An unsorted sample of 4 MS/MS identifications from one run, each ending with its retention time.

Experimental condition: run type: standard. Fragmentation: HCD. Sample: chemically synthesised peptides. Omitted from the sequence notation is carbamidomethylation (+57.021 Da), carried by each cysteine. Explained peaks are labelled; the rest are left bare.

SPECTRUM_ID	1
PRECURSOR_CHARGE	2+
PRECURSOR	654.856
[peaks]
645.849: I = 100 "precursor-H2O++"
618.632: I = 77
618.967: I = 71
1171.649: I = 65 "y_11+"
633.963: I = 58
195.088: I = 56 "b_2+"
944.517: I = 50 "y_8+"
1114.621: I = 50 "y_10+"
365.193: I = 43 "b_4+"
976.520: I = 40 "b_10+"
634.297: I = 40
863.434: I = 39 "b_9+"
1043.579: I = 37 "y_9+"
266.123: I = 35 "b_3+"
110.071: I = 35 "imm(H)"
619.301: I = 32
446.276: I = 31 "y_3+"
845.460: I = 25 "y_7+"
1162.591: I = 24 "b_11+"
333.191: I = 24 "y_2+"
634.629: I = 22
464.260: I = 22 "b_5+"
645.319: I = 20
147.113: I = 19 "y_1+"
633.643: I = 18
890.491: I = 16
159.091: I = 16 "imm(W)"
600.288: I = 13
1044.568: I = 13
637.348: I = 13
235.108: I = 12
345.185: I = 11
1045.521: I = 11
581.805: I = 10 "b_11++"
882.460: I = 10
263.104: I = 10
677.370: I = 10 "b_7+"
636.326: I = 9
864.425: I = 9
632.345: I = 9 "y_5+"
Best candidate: HGAVVNVADLWK
Estimated probability: 99%
Retention time: 40.6 min

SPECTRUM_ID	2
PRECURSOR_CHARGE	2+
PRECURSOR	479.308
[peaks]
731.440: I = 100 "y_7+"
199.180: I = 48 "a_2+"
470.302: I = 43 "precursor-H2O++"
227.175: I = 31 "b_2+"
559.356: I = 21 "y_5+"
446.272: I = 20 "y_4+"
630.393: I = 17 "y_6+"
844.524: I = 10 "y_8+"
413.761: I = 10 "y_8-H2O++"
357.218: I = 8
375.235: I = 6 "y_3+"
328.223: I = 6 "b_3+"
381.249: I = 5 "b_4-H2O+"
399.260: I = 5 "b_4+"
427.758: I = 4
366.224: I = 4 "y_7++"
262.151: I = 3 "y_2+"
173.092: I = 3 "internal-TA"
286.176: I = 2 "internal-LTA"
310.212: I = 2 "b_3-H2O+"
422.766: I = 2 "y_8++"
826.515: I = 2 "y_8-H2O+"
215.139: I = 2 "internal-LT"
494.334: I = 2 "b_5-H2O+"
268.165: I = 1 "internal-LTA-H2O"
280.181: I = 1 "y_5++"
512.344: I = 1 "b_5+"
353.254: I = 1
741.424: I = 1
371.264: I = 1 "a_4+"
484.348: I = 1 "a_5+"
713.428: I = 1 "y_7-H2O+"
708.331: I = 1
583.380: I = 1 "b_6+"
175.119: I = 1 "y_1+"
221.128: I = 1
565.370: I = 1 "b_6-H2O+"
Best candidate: ILTALAISR
Estimated probability: 99%
Retention time: 37.9 min

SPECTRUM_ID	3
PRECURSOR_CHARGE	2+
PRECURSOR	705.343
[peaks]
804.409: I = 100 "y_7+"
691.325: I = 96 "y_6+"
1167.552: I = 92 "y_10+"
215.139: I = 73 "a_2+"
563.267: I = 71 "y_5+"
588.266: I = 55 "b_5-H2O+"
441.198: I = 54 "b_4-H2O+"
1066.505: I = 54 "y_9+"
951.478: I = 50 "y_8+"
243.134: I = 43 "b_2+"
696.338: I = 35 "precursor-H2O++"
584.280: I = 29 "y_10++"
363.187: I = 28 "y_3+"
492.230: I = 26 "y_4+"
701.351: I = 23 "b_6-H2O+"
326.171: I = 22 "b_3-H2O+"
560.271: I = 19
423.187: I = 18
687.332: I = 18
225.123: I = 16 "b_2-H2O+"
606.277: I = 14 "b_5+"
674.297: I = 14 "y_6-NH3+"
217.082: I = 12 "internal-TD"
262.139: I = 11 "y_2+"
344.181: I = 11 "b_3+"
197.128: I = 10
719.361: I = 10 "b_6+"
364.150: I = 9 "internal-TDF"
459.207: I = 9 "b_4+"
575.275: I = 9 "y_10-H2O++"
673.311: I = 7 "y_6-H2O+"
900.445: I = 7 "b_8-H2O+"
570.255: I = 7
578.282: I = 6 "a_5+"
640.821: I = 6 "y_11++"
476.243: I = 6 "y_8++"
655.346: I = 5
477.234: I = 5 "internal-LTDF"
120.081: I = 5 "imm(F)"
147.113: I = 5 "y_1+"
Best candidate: ELTDFLQAETDK
Estimated probability: 99%
Retention time: 41.6 min

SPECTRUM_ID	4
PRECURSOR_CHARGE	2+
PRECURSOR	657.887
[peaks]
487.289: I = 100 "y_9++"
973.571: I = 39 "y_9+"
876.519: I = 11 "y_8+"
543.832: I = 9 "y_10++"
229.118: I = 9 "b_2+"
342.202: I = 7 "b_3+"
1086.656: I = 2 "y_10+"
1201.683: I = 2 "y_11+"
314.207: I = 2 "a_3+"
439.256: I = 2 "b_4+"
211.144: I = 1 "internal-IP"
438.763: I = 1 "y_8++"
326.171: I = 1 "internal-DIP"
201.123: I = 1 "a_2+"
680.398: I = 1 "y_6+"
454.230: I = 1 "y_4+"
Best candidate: IDIPPVLLGYSK
Estimated probability: 99%
Retention time: 50.4 min